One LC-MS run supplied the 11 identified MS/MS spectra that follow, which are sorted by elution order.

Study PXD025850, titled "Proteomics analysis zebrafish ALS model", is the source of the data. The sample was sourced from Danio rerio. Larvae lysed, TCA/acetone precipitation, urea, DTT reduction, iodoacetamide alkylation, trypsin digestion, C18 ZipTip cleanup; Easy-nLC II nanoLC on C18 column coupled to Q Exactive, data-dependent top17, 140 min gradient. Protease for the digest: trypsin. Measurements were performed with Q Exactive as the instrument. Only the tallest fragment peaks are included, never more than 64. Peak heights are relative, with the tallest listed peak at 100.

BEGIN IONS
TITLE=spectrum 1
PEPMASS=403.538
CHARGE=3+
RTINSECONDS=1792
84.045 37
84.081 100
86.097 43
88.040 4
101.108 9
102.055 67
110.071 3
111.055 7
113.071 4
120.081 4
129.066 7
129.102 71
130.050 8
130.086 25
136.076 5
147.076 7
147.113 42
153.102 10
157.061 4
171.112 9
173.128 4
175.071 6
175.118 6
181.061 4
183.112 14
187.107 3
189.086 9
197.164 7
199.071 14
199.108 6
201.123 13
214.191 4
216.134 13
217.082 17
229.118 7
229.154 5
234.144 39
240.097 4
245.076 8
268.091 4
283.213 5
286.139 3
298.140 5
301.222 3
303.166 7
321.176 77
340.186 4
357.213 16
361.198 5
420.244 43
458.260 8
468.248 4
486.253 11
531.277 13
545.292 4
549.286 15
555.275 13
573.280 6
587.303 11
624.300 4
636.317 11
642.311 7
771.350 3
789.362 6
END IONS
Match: KIDESSEVSSK (confidence 0.99)
Bond coverage: 8 of 10; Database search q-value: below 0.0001; Protein match: Opsin-1, short-wave-sensitive 1 (opn1sw1, Q9W6A9); Residues: 318-328
Peaks accounted for: 84.081 immonium K-NH3 | 321.176 y3 | 129.102 y1-H2O | 102.055 immonium E | 420.244 y4 | 86.097 immonium L/I | 147.113 y1 | 234.144 y2 | 84.045 immonium E-H2O | 130.086 y1-NH3 | 217.082 internal-ES | 357.213 b3 | 549.286 y5 | 199.071 internal-ES-H2O | 531.277 y5-H2O | 555.275 b5-H2O | 216.134 y2-H2O | 201.123 internal-ID-CO | 486.253 b4 | 636.317 y6 | 101.108 a1 | 189.086 internal-ES-CO | 245.076 internal-DE | 458.260 a4 | 229.118 internal-ID | 642.311 b6-H2O | 147.076 internal-SS-CO | 303.166 y3-H2O | 573.280 b5 | 789.362 b7 | 175.071 internal-SS | 468.248 b4-H2O | 545.292 a5 | 214.191 a2 | 340.186 b3-NH3 | 88.040 immonium D | 157.061 internal-SS-H2O | 187.107 internal-VS | 771.350 b7-H2O

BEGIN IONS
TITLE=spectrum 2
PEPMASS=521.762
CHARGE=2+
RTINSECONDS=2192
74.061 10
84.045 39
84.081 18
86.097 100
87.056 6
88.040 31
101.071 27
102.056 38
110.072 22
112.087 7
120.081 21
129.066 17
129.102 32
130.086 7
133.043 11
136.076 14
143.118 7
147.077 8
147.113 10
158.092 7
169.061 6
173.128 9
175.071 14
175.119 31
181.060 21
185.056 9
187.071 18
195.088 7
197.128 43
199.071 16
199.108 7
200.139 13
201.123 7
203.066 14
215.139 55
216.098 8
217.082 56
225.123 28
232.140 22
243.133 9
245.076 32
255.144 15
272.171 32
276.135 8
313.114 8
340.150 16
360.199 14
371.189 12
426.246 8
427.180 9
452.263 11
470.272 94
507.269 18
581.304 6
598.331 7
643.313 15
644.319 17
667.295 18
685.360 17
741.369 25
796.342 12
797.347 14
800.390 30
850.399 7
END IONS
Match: ELDSQPTPR (confidence 0.99)
Bond coverage: 6 of 8; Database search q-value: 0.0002; Protein match: Methanethiol oxidase (selenbp1, Q6PHD9); Residues: 369-377
Peaks accounted for: 86.097 immonium L/I | 470.272 y4 | 215.139 a2 | 84.045 immonium E-H2O | 102.056 a1 | 272.171 y2 | 175.119 y1 | 88.040 immonium D | 800.390 y7 | 225.123 b2-H2O | 101.071 immonium Q | 685.360 y6 | 340.150 b3-H2O | 255.144 y2-NH3 | 203.066 internal-DS | 175.071 internal-DS-CO | 452.263 y4-H2O | 74.061 immonium T | 185.056 internal-DS-H2O | 243.133 b2 | 427.180 b4-H2O | 216.098 internal-SQ | 199.108 internal-PT | 112.087 immonium R-NH3 | 850.399 b8-H2O | 598.331 y5 | 158.092 y1-NH3 | 581.304 y5-NH3

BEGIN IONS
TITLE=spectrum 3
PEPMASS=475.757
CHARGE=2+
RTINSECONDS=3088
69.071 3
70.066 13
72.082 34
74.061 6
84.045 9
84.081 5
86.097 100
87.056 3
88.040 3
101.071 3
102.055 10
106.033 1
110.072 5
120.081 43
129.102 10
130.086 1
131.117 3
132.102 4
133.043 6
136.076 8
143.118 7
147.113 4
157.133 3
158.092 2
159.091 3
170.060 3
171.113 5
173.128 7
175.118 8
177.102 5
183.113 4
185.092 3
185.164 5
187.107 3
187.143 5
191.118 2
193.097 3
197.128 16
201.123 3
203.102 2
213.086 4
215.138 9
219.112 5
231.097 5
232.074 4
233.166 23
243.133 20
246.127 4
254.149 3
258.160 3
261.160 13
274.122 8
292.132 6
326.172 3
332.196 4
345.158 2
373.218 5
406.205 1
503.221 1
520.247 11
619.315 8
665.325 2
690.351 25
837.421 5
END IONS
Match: IFAVNSSGR (confidence 0.99)
Bond coverage: 6 of 8; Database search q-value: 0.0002; Protein match: Titin isoform X1 (ttn.2, A0AC58GHF7); Residues: 19736-19744
Peaks accounted for: 86.097 immonium L/I | 120.081 immonium F | 72.082 immonium V | 690.351 y7 | 233.166 a2 | 261.160 b2 | 520.247 y5 | 619.315 y6 | 175.118 y1 | 143.118 internal-AV-CO | 171.113 internal-AV | 837.421 y8 | 219.112 internal-FA | 332.196 b3 | 87.056 immonium N | 191.118 internal-FA-CO | 158.092 y1-NH3 | 503.221 y5-NH3 | 406.205 y4

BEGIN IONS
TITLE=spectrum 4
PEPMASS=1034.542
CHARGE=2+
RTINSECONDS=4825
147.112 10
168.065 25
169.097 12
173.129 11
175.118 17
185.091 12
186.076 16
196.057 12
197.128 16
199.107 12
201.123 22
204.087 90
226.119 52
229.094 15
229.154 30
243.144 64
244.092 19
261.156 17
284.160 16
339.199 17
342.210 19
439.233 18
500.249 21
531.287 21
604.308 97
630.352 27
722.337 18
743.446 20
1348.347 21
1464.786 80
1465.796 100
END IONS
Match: NKFDVPDAPQNVIVGNVNK (confidence 0.90)
Bond coverage: 7 of 18; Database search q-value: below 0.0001; Protein match: Titin isoform X1 (ttn.2, A0AC58GHF7); Residues: 11824-11842
Peaks accounted for: 1465.796 y14 M+1 | 604.308 b5 | 1464.786 y14 | 243.144 b2 | 226.119 b2-NH3 | 630.352 y6 | 531.287 y5 | 743.446 y7 | 261.156 y2 | 197.128 internal-VP | 169.097 internal-AP | 147.112 y1

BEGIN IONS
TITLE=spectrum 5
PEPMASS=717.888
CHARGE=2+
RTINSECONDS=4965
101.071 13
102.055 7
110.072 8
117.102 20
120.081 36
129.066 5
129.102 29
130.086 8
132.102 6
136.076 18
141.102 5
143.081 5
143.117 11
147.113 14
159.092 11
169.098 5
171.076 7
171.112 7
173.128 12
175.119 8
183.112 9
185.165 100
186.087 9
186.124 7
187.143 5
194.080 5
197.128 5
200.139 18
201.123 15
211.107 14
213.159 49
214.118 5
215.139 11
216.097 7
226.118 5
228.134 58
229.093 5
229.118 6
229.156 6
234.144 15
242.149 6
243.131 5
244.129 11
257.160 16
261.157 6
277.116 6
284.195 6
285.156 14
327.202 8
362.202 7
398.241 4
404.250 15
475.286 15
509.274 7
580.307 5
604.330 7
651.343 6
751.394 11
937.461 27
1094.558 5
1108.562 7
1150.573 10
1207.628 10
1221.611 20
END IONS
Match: VQVTDIQAAFTNK (confidence 0.90)
Bond coverage: 8 of 12; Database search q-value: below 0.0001; Protein match: Obscurin isoform X1 (obscnb, A0AC58ISB4); Residues: 1466-1478
Peaks accounted for: 228.134 b2 | 120.081 immonium F | 129.102 y1-H2O | 200.139 a2 | 147.113 y1 | 211.107 b2-NH3 | 101.071 immonium Q | 244.129 y2-NH3 | 1207.628 y11 | 130.086 y1-NH3 | 327.202 b3 | 1108.562 y10 | 362.202 y3 | 509.274 y4 | 651.343 y6 | 261.157 y2 | 580.307 y5

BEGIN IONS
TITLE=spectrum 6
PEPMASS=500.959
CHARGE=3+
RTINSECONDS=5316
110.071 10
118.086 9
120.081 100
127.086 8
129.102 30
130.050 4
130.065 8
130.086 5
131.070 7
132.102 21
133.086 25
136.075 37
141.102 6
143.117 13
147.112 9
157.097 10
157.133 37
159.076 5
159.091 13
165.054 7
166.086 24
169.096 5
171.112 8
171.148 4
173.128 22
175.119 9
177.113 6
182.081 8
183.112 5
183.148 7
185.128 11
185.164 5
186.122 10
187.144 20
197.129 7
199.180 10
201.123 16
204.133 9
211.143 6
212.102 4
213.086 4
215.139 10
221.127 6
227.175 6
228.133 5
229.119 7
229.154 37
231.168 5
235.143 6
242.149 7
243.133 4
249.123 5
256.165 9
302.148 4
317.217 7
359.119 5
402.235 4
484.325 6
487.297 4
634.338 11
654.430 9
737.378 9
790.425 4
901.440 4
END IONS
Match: AIGVVVATGVSTEIGK (confidence 0.90)
Bond coverage: 7 of 15; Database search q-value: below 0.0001; Protein match: Calcium-transporting ATPase (atp2a1, Q642Z0); Residues: 219-234
Peaks accounted for: 157.133 a2 | 129.102 y1-H2O | 634.338 y6 | 185.128 b2 | 186.122 y2-H2O | 204.133 y2 | 147.112 y1 | 242.149 b3 | 317.217 y3 | 130.086 y1-NH3 | 790.425 y8

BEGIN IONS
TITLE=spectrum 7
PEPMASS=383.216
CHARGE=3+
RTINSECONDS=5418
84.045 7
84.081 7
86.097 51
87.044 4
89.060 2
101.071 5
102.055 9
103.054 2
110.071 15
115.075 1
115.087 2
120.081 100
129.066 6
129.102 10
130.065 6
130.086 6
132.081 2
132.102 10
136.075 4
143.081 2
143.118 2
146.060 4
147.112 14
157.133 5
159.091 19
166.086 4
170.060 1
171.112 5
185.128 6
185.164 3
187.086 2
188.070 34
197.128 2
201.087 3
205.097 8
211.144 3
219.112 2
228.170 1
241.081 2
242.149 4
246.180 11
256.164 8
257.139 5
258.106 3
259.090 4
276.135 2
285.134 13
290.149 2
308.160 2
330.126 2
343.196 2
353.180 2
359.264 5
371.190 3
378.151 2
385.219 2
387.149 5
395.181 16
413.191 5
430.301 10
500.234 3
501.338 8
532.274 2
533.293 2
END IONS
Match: IGAEEFAALVK (confidence 0.99)
Bond coverage: 9 of 10; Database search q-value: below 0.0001; Protein match: Parvalbumin (pvalb1, Q804W0); Residues: 98-108
Peaks accounted for: 120.081 immonium F | 86.097 immonium L/I | 147.112 y1 | 246.180 y2 | 430.301 y4 | 129.102 y1-H2O | 102.055 immonium E | 256.164 internal-AAL | 501.338 y5 | 84.081 immonium K-NH3 | 84.045 immonium E-H2O | 185.128 internal-AL | 130.086 y1-NH3 | 129.066 internal-GA | 359.264 y3 | 157.133 internal-AL-CO | 171.112 b2 | 101.071 internal-GA-CO | 387.149 internal-GAEE | 242.149 b3 | 259.090 internal-EE | 258.106 internal-GAE | 201.087 internal-AE | 371.190 b4 | 500.234 b5 | 143.081 internal-AA | 241.081 internal-EE-H2O | 115.087 internal-AA-CO | 330.126 internal-AEE | 219.112 internal-FA | 343.196 a4 | 353.180 b4-H2O | 143.118 a2 | 290.149 internal-FAA | 228.170 y2-H2O

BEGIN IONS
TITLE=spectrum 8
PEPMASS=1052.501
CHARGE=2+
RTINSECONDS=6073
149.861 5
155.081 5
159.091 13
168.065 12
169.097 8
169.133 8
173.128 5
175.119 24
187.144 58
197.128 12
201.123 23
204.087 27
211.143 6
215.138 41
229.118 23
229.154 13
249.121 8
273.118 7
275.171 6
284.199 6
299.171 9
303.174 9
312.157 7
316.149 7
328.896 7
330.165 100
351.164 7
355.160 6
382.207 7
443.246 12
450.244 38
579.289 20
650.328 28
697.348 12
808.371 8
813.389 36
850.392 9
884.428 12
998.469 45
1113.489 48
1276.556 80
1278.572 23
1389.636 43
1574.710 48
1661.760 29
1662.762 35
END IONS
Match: TLDLSGQLYDNAYAEFQR (confidence 0.99)
Bond coverage: 15 of 17; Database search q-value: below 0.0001; Protein match: Myomesin-2 isoform X1 (myom2b, A0AC58H3X5); Residues: 1275-1292
Peaks accounted for: 330.165 b3 | 1276.556 y10 | 187.144 a2 | 1113.489 y9 | 1574.710 y13 | 998.469 y8 | 1389.636 y11 | 215.138 b2 | 450.244 y3 | 813.389 y6 | 1662.762 y14 M+1 | 1661.760 y14 | 650.328 y5 | 175.119 y1 | 201.123 internal-LS | 229.118 internal-LD | 579.289 y4 | 697.348 b7-H2O | 443.246 b4 | 884.428 y7 | 197.128 b2-H2O | 299.171 internal-GQL | 303.174 y2 | 273.118 internal-SGQ | 316.149 internal-DLS | 312.157 b3-H2O | 173.128 internal-LS-CO

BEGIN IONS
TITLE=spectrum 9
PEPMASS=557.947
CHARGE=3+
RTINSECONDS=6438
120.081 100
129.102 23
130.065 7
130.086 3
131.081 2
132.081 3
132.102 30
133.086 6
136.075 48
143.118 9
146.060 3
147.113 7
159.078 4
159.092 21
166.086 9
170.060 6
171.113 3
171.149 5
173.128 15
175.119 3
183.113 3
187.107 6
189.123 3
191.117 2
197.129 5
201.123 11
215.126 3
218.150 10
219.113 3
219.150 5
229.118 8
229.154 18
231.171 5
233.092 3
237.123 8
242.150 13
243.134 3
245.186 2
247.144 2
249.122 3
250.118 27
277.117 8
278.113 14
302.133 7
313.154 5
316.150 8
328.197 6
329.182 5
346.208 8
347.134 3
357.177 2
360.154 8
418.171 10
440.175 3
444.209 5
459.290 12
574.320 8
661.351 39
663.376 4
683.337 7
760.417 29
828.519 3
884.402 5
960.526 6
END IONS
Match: NYSAFETVVSDLQAK (confidence 0.99)
Bond coverage: 9 of 14; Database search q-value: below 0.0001; Protein match: Si:dkeyp-113d7.4 protein (krt1-19e, Q1JQ08); Residues: 177-191
Peaks accounted for: 120.081 immonium F | 136.075 immonium Y | 661.351 y6 | 760.417 y7 | 250.118 a2 | 129.102 y1-H2O | 278.113 b2 | 242.150 internal-LQ | 459.290 y4 | 201.123 y2-NH3 | 418.171 b4-H2O | 218.150 y2 | 277.117 internal-FE | 316.150 internal-SDL | 346.208 y3 | 229.118 internal-DL | 574.320 y5 | 302.133 internal-VSD | 147.113 y1 | 328.197 y3-H2O | 187.107 internal-VS | 960.526 y9 | 329.182 y3-NH3 | 444.209 internal-SDLQ | 159.078 internal-SA | 347.134 b3-H2O | 219.113 internal-AF | 249.122 internal-FE-CO | 130.086 y1-NH3 | 131.081 internal-SA-CO | 357.177 internal-DLQ | 191.117 internal-AF-CO

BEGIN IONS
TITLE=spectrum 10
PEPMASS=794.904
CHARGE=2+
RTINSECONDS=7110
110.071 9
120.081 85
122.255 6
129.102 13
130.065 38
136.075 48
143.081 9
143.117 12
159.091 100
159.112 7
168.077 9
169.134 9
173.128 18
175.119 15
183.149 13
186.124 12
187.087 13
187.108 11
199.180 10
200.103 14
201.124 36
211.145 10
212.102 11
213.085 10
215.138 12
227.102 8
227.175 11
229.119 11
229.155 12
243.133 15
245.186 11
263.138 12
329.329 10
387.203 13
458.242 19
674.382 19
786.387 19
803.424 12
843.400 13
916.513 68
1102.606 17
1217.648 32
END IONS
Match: QGWDSVLESVEALR (confidence 0.90)
Bond coverage: 6 of 13; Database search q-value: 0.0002; Protein match: Myb-binding protein 1A-like protein (mybbp1a, Q6DRL5); Residues: 586-599
Peaks accounted for: 159.091 immonium W | 916.513 y8 | 1217.648 y11 | 674.382 y6 | 786.387 b7 | 1102.606 y10 | 175.119 y1 | 803.424 y7 | 168.077 b2-H2O

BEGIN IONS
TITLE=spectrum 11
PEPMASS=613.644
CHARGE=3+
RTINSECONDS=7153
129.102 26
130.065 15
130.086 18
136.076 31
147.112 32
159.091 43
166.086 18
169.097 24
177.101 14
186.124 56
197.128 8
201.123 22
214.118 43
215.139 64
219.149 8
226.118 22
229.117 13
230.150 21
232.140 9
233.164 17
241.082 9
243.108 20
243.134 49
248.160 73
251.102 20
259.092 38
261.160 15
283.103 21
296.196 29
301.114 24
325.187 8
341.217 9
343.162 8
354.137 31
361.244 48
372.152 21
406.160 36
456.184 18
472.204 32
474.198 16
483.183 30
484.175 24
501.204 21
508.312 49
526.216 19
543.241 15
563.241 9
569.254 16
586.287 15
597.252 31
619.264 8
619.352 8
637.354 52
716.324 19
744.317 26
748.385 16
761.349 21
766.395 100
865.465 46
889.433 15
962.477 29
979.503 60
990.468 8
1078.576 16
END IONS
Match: LEEGNAFVNVEEFLTK (confidence 0.99)
Bond coverage: 11 of 15; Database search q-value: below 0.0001; Protein match: Uncharacterized protein (LOC100330916, A0AC58G479); Residues: 235-250
Peaks accounted for: 766.395 y6 | 248.160 y2 | 215.139 a2 | 979.503 y8 | 186.124 internal-VN-CO | 637.354 y5 | 243.134 b2 | 508.312 y4 | 361.244 y3 | 865.465 y7 | 214.118 internal-VN | 259.092 internal-EE | 406.160 internal-EEF | 147.112 y1 | 472.204 internal-NVEE | 597.252 b6-NH3 | 962.477 y8-NH3 | 744.317 b7-NH3 | 129.102 y1-H2O | 301.114 internal-EGN | 201.123 internal-VE-CO | 230.150 y2-H2O | 761.349 b7 | 283.103 internal-EGN-H2O | 372.152 internal-EGNA | 243.108 internal-GNA | 526.216 b5-NH3 | 130.086 y1-NH3 | 233.164 internal-FL-CO | 1078.576 y9 | 748.385 y6-H2O | 543.241 b5 | 261.160 internal-FL | 229.117 internal-VE | 241.082 internal-EE-H2O | 343.162 internal-NVE